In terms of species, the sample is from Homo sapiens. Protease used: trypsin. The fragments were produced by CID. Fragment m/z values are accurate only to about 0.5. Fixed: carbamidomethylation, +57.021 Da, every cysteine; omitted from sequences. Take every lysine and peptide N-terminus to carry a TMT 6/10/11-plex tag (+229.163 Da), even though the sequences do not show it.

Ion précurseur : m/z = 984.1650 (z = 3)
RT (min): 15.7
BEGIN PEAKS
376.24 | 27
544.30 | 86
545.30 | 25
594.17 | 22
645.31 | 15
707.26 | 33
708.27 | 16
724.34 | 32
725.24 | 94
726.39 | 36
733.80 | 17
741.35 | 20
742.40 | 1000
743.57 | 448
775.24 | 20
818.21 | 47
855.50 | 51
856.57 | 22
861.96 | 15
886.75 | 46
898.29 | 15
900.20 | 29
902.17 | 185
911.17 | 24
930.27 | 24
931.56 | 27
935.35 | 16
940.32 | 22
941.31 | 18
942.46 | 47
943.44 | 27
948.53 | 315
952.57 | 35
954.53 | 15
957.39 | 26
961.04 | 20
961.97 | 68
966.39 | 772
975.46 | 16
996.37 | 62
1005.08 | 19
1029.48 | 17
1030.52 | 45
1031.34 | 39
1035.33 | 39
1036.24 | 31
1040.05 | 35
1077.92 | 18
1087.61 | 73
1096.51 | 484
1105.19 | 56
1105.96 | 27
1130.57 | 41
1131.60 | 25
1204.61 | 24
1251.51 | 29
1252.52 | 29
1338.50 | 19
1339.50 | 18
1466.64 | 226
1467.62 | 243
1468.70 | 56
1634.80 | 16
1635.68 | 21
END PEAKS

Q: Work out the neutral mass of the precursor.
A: 2949.473 Da; that is (m/z − 1.00728) times 3.

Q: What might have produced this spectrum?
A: NSTNEMESESQPASVTSSLPTPAK 0.99

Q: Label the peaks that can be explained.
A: y1+ = 376.24, y3+ = 544.30, y3+ iso1 = 545.30, y4+ = 645.31, y5-H2O+ = 724.34, y5-NH3+ or b11-H2O++ = 725.24, y5+ = 742.40, y5+ iso1 = 743.57, y6+ = 855.50, y6+ iso1 = 856.57, b15-H2O++ = 902.17, y7+ = 942.46, y7+ iso1 = 943.44, b16-H2O++ = 952.57, b7+ = 1035.33, b7+ iso1 = 1036.24, b19++ = 1105.19, y9+ = 1130.57, y9+ iso1 = 1131.60, b9+ = 1251.51, b10+ = 1338.50, b10+ iso1 = 1339.50, b11+ = 1466.64, y13-NH3+ = 1467.62, y13-NH3+ iso1 = 1468.70

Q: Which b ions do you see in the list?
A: b7, b9, b10, b11 and b19.

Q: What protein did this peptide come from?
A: NHS-like protein 1 (NHSL1, Q5SYE7), residues 1124 to 1147.

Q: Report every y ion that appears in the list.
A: y1, y3, y4, y5, y6, y7 and y9.

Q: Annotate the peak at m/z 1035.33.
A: Ion b7+ is the peak at m/z 1035.33: the first 7 residues (NSTNEME), charge 1+.